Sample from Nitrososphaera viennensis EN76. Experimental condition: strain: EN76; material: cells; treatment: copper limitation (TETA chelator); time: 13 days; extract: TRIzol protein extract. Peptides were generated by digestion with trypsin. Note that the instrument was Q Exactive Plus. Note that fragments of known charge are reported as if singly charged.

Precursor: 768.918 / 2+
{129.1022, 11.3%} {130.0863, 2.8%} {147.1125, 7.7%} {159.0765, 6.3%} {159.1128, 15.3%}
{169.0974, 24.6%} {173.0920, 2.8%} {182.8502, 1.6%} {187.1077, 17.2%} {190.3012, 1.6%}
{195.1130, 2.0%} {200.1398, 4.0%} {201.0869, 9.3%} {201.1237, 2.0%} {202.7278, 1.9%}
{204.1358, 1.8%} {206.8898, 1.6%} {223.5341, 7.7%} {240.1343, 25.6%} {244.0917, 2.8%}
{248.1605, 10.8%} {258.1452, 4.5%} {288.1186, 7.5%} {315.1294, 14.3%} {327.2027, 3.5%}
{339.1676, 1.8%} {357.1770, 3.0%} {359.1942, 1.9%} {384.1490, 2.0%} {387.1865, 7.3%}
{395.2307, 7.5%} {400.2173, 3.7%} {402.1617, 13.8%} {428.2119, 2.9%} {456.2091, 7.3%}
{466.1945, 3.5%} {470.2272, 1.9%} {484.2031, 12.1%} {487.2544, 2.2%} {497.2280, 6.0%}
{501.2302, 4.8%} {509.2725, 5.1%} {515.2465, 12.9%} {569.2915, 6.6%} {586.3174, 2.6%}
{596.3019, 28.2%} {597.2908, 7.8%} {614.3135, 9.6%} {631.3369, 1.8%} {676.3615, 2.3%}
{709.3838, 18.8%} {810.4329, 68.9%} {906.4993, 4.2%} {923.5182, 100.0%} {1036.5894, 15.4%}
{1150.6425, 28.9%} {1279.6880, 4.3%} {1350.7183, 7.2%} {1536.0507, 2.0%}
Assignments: 147.1125: y1, 248.1605: y2, 395.2307: y3, 509.2725: y4, 596.3019: y5, 709.3838: y6, 810.4329: y7, 923.5182: y8, 1150.6425: y10, 1279.6880: y11, 1350.7183: y12, 187.1077: b2, 258.1452: b3, 387.1865: b4, 501.2302: b5, 614.3135: b6, 129.1022: y1-H2O, 130.0863: y1-NH3, 906.4993: y8-NH3, 631.3369: y11-H2O++, 169.0974: b2-H2O, 240.1343: b3-H2O, 484.2031: b5-NH3, 597.2908: b6-NH3, 159.1128: a2, 359.1942: a4, 586.3174: a6, 159.0765: int(SA), 173.0920: int(AE-CO), 201.0869: int(AE), 201.1237: int(LS), 244.0917: int(EN), 288.1186: int(SAE), 315.1294: int(AEN), 339.1676: int(ENI-H2O), 357.1770: int(ENI), 402.1617: int(SAEN), 428.2119: int(AENI)
Peptide matches:
  VSAENIITLSNFTK: 0.99
Modifications: none; Calculated mass: 1535.8195 Da; Explained intensity: 85%; Bond coverage: 12 of 13; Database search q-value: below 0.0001; Protein's organism: Nitrososphaera viennensis; Stretches of unproven order: V1-S2